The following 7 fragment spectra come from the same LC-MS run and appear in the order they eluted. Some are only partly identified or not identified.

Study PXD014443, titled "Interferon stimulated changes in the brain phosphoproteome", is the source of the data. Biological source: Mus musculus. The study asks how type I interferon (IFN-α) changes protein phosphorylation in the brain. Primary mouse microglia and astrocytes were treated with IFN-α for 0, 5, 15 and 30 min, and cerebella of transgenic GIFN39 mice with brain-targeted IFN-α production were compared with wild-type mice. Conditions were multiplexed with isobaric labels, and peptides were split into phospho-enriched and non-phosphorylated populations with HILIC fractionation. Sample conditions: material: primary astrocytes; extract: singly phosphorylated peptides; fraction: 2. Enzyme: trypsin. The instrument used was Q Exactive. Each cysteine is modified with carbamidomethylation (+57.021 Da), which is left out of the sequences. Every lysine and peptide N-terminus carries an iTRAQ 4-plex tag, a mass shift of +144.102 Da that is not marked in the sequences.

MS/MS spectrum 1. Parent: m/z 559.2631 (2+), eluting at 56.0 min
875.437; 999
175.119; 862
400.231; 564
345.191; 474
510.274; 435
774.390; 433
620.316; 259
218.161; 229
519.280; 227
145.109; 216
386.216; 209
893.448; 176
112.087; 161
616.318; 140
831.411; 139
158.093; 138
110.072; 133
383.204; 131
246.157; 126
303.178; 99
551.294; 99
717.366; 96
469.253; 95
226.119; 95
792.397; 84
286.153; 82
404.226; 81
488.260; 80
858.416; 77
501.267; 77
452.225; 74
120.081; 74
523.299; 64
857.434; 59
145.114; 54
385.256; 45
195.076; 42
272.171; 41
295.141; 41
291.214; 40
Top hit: TGTFS(ph)PQR, probability 99%
Modified residues: phosphorylation on S5; Theoretical neutral mass: 1116.5087 Da; Measured neutral mass: 1116.512 Da
Labelled peaks: 175.119 = y1, 400.231 = y3, 246.157 = b1, 303.178 = b2, 404.226 = b3, 551.294 = b4, 158.093 = y1-NH3, 286.153 = y2-NH3, 383.204 = y3-NH3, 469.253 = y4-H3PO4, 616.318 = y5-H3PO4, 774.390 = y7-H3PO4, 386.216 = b3-H2O, 620.316 = b5-H3PO4, 717.366 = b6-H3PO4, 218.161 = a1, 523.299 = a4, 510.274 = prec-H3PO4 2+, 226.119 = internal PQ, 112.087 = Imm-R-NH3, 120.081 = Imm-F, 145.109 = intact tag

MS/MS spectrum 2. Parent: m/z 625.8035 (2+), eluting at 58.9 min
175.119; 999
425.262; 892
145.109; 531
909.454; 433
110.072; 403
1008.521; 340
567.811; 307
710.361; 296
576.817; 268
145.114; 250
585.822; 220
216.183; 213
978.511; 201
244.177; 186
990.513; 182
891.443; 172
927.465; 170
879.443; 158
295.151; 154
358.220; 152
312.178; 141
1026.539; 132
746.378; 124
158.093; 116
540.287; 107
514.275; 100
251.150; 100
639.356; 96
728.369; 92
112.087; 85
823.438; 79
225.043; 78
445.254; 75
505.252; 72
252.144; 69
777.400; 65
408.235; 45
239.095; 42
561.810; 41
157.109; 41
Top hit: VGGSS(ph)VDLHR, probability 95%
Modified residues: phosphorylation on S5; Theoretical neutral mass: 1249.5938 Da; Measured neutral mass: 1249.592 Da
Labelled peaks: 175.119 = y1, 312.178 = y2, 425.262 = y3, 540.287 = y4, 639.356 = y5, 244.177 = b1, 358.220 = b3, 445.254 = b4, 157.109 = y1-H2O, 158.093 = y1-NH3, 295.151 = y2-NH3, 408.235 = y3-NH3, 909.454 = y9-H3PO4, 514.275 = b5-H3PO4, 728.369 = b7-H3PO4, 978.511 = b9-H3PO4, 216.183 = a1, 576.817 = prec-H3PO4 2+, 251.150 = internal LH, 110.072 = Imm-H, 112.087 = Imm-R-NH3, 145.109 = intact tag

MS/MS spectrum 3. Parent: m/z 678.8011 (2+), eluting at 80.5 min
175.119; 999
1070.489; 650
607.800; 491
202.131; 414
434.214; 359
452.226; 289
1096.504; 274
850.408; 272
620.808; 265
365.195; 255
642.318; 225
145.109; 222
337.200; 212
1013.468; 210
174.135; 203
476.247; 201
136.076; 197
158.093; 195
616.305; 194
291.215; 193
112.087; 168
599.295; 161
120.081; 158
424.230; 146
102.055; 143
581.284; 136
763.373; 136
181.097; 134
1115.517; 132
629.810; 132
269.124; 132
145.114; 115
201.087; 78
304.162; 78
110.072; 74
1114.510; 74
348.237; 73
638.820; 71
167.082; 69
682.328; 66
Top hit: GYSFTT(ph)TAER, probability 50%; or GYSFT(ph)TTAER, probability 35%; or GYS(ph)FTTTAER, probability 10%
Measured neutral mass: 1355.588 Da
Labelled peaks under the best match: 175.119 = y1, 304.162 = y2, 476.247 = y4, 202.131 = b1, 365.195 = b2, 452.226 = b3, 599.295 = b4, 158.093 = y1-NH3, 434.214 = b3-H2O, 581.284 = b4-H2O, 682.328 = b5-H2O, 174.135 = a1, 337.200 = a2, 424.230 = a3, 629.810 = prec-H3PO4 2+, 201.087 = internal AE, 102.055 = Imm-E, 112.087 = Imm-R-NH3, 120.081 = Imm-F, 136.076 = Imm-Y, 145.109 = intact tag

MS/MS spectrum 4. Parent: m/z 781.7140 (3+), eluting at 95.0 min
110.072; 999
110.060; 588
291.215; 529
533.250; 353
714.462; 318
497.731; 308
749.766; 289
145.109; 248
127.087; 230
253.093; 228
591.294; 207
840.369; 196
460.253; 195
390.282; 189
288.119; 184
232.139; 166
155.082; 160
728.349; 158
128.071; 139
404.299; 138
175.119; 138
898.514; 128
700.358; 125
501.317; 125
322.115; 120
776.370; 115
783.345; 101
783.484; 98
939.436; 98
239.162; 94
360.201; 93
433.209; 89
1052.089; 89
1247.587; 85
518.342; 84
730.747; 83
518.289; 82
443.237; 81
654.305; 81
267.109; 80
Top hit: SQM(ox)FEGVATVHDS(ph)PVQVK, probability 99%
Modified residues: oxidation on M3 and phosphorylation on S13; Theoretical neutral mass: 2342.1221 Da; Measured neutral mass: 2342.120 Da
Labelled peaks: 291.215 = y1, 390.282 = y2, 518.342 = y3, 714.462 = y5, 232.139 = b1, 360.201 = b2, 654.305 = b4, 783.345 = b5, 840.369 = b6, 939.436 = b7, 501.317 = y3-NH3, 783.484 = y6-H3PO4, 898.514 = y7-H3PO4, 518.289 = y8-H3PO4 2+, 443.237 = b3-CH4SO, 776.370 = b6-CH4SO, 253.093 = internal HD, 433.209 = internal FEGV, 110.072 = Imm-H, 145.109 = intact tag

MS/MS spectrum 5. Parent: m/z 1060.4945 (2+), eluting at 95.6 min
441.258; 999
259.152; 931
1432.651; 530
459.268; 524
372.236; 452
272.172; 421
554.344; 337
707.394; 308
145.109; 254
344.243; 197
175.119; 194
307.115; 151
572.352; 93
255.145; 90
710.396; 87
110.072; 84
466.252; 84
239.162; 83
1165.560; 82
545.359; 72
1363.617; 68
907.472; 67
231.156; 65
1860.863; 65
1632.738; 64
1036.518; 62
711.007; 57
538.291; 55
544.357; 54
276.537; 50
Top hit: NISLS(ph)SEEEAEGLAGHPR, probability 50%; or NISLSS(ph)EEEAEGLAGHPR, probability 45%
Measured neutral mass: 2118.974 Da
Labelled peaks under the best match: 175.119 = y1, 272.172 = y2, 466.252 = y4, 707.394 = y7, 907.472 = y9, 1036.518 = y10, 1165.560 = y11, 259.152 = b1, 372.236 = b2, 459.268 = b3, 572.352 = b4, 255.145 = y2-NH3, 1363.617 = y13-H2O, 441.258 = b3-H2O, 554.344 = b4-H2O, 231.156 = a1, 344.243 = a2, 544.357 = a4, 110.072 = Imm-H, 145.109 = intact tag

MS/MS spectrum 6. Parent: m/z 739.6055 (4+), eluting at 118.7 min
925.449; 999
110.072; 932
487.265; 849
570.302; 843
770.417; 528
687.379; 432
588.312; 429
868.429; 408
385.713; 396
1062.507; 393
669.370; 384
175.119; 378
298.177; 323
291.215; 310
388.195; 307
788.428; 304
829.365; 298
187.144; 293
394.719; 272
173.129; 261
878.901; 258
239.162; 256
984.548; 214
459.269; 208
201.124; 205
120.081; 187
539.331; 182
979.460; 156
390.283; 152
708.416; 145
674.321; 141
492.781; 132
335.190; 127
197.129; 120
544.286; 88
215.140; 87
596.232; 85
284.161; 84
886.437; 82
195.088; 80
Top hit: DAGVTVTLTVVAEEEHHGPPS(ph)GTNSAR, probability 40%; or DAGVTVTLTVVAEEEHHGPPSGTNS(ph)AR, probability 30%; or DAGVTVTLTVVAEEEHHGPPSGT(ph)NSAR, probability 20%
Measured neutral mass: 2954.393 Da
Labelled peaks under the best match: 175.119 = y1, 388.195 = b3, 487.265 = b4, 588.312 = b5, 687.379 = b6, 788.428 = b7, 674.321 = y7-H3PO4, 868.429 = y9-H3PO4, 925.449 = y10-H3PO4, 1062.507 = y11-H3PO4, 829.365 = y16-H3PO4 2+, 878.901 = y17-H3PO4 2+, 570.302 = b5-H2O, 669.370 = b6-H2O, 770.417 = b7-H2O, 984.548 = b9-H2O, 459.269 = a4, 173.129 = internal VT-CO, 187.144 = internal TL-CO, 195.088 = internal HG, 197.129 = internal TL-H2O, 201.124 = internal VT, 215.140 = internal TL, 110.072 = Imm-H

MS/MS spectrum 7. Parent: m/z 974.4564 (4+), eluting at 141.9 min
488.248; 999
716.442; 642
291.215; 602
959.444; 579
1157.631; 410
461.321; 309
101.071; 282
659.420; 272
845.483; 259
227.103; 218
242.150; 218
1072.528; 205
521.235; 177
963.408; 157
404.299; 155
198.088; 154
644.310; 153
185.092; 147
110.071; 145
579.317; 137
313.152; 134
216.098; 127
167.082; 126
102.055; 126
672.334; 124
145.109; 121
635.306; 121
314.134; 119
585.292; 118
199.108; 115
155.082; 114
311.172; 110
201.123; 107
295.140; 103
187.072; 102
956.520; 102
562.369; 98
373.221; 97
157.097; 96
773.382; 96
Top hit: EVDPSTGELQS(ph)LQMPESEGPSSLDPSQEGPTGLK, probability 35%; or EVDPSTGELQSLQMPES(ph)EGPSSLDPSQEGPTGLK, probability 20%; or EVDPSTGELQSLQMPESEGPS(ph)SLDPSQEGPTGLK, probability 20%; or EVDPSTGELQSLQMPESEGPSS(ph)LDPSQEGPTGLK, probability 15%
Measured neutral mass: 3893.796 Da
Labelled peaks under the best match: 291.215 = y1, 404.299 = y2, 461.321 = y3, 562.369 = y4, 659.420 = y5, 716.442 = y6, 845.483 = y7, 1157.631 = y10, 579.317 = y10 2+, 373.221 = b2, 488.248 = b3, 672.334 = b5, 773.382 = b6, 959.444 = b8, 1072.528 = b9, 956.520 = y8-NH3, 155.082 = internal GP, 157.097 = internal PS-CO, 167.082 = internal PS-H2O, 185.092 = internal PS, 187.072 = internal GE, 198.088 = internal SQ-H2O, 199.108 = internal PT, 201.123 = internal SL, 216.098 = internal SQ, 227.103 = internal PE, 242.150 = internal LQ, 295.140 = internal PSQ-H2O, 313.152 = internal PSQ, 314.134 = internal PES, 585.292 = internal PSTGEL, 101.071 = Imm-Q, 102.055 = Imm-E, 145.109 = intact tag